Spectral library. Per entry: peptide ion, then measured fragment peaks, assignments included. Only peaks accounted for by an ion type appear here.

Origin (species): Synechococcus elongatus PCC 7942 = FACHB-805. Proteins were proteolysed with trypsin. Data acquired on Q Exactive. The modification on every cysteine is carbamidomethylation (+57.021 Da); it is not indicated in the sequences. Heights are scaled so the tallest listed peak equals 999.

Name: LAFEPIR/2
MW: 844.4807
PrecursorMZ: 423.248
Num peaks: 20
102.055 40 immonium E
120.081 999 immonium F
157.133 642 a2+
158.092 51 y1-NH3+
175.119 495 y1+
183.149 205 internal PI-CO
185.128 312 b2+
191.117 100 internal AF-CO
211.144 128 internal PI
219.113 76 internal AF
249.123 222 internal FE-CO
271.176 81 y2-NH3+
277.118 105 internal FE
288.202 38 y2+
368.229 303 y3-NH3+
385.255 889 y3+
496.287 82 y4-H2O+
514.298 187 y4+
661.366 712 y5+
732.403 428 y6+
Assignment confidence: confident

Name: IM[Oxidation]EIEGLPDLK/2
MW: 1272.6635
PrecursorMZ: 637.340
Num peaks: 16
102.055 96 immonium E
129.102 299 y1-H2O+
130.086 153 y1-NH3+
147.113 297 y1+
197.128 325 b2-CH4SO+
260.197 683 y2+
261.126 533 b2+
300.155 110 internal IEG
326.171 348 b3-CH4SO+
390.169 426 b3+
472.276 999 y4+
642.380 223 y6+
753.411 77 y7-H2O+
771.424 251 y7+
884.509 124 y8+
1013.548 249 y9+
Assignment confidence: confident

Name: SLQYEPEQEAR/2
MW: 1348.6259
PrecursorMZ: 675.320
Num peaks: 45
101.071 660 immonium Q
102.055 113 immonium E
112.087 11 immonium R-NH3
136.076 81 immonium Y
158.092 25 y1-NH3+
173.128 806 a2+
175.119 153 y1+
199.108 24 internal EP-CO
201.123 290 b2+
209.092 22 internal EP-H2O
227.102 56 internal EP
229.129 19 y2-NH3+
240.098 24 internal EQ-H2O
242.149 52 internal LQ
246.156 192 y2+
258.109 23 internal EQ
264.134 106 internal QY-CO
275.102 53 internal YE-H2O
292.129 75 internal QY
293.113 25 internal YE
311.171 30 b3-H2O+
312.155 12 b3-NH3+
329.182 211 b3+
355.160 78 internal PEQ
365.180 96 y6++
375.198 36 y3+
403.161 68 internal QYE-H2O
421.172 55 internal QYE
484.203 47 internal EPEQ
485.244 11 y4-H2O+
486.231 27 y4-NH3+
492.245 32 b4+
503.257 131 y4+
555.241 21 internal PEQEA
566.257 91 y9-H2O++
614.289 19 y5-H2O+
632.299 54 y5+
712.325 55 y6-NH3+
729.352 999 y6+
840.382 68 y7-H2O+
858.394 241 y7+
1004.437 19 y8-NH3+
1021.458 442 y8+
1132.491 72 y9-NH3+
1149.514 100 y9+
Assignment confidence: confident

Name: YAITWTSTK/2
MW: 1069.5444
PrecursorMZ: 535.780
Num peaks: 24
129.102 66 y1-H2O+
130.086 13 y1-NH3+
136.076 999 immonium Y
147.113 62 y1+
159.092 94 immonium W
187.144 52 internal IT-CO
189.087 21 internal TS
197.128 26 internal IT-H2O
207.113 507 a2+
215.139 53 internal IT
235.108 241 b2+
248.160 66 y2+
260.139 41 internal TW-CO
286.176 34 internal AIT
288.134 105 internal TW
317.181 24 y3-H2O+
335.192 123 y3+
383.207 27 internal ITW-H2O
401.215 32 internal ITW
436.240 140 y4+
622.319 102 y5+
723.367 183 y6+
836.450 119 y7+
907.489 84 y8+
Assignment confidence: confident

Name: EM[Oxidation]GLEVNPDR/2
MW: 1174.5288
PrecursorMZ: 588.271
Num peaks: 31
102.055 117 a1+
143.118 224 internal GL-CO
158.092 61 y1-NH3+
171.112 150 internal GL
175.119 659 y1+
201.123 96 internal EV-CO
205.064 57 internal M[Oxidation]G
212.103 41 internal NP
213.087 279 b2-CH4SO+
215.139 70 internal LE-CO
229.118 73 internal EV
243.133 68 internal LE
259.074 379 b2-H2O+
270.108 60 b3-CH4SO+
273.119 41 y2-NH3+
277.085 103 b2+
300.155 129 internal GLE
311.171 57 internal VNP
316.096 999 b3-H2O+
334.106 74 b3+
370.171 214 y3-NH3+
387.198 489 y3+
429.179 112 b4-H2O+
484.213 120 y4-NH3+
501.241 414 y4+
600.309 541 y5+
711.339 131 y6-H2O+
729.351 716 y6+
842.434 111 y7+
881.439 53 y8-H2O+
899.456 646 y8+
Assignment confidence: confident